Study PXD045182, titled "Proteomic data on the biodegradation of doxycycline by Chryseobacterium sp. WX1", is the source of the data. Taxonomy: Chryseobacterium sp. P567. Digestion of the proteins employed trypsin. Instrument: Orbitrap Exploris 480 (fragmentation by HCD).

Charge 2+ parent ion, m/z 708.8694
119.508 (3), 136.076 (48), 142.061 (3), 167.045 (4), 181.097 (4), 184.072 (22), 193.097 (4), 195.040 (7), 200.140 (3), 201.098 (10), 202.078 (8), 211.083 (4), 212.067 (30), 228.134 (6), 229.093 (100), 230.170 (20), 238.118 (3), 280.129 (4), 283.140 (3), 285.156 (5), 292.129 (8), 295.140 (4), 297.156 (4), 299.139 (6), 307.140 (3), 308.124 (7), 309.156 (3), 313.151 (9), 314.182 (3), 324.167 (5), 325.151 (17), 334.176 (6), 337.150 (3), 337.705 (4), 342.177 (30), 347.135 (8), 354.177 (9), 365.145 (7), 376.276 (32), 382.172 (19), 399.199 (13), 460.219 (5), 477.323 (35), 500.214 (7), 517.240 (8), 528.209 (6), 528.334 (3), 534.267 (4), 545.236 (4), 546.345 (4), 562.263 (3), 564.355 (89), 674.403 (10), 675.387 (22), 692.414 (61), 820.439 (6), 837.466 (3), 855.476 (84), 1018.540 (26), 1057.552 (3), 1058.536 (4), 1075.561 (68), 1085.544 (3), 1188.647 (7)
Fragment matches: y1 +K[+229.1629] (376.276), y2 +T (477.323), y3 +S (564.355), y4 +Q (692.414), y5 +Y (855.476), y6 +Y (1018.540), y7 +G (1075.561), y8 +L (1188.647), b2 +NN (229.093), b3 +L (342.177), b4 +G (399.199), b5 +Y (562.263), y3-H2O (546.345), y4-H2O (674.403), y4-NH3 (675.387), y5-H2O (837.466), y7-H2O (1057.552), y7-NH3 (1058.536), b2-H2O (211.083), b2-NH3 (212.067), b3-H2O (324.167), b3-NH3 (325.151), b4-NH3 (382.172), b5-NH3 (545.236), a2 (201.098), a3 (314.182), a5 (534.267), int. NL-CO (200.140), int. NL (228.134), int. NLG (285.156), int. YQ (292.129), int. LGY (334.176), imm(Y) (136.076), tag ion (230.170)
Possible sequences:
- NNLGYYQSTK[+229.1629] 99%
Modified residues: a TMT 6/10/11-plex tag on K10
Backbone bonds with an ion: 8 of 9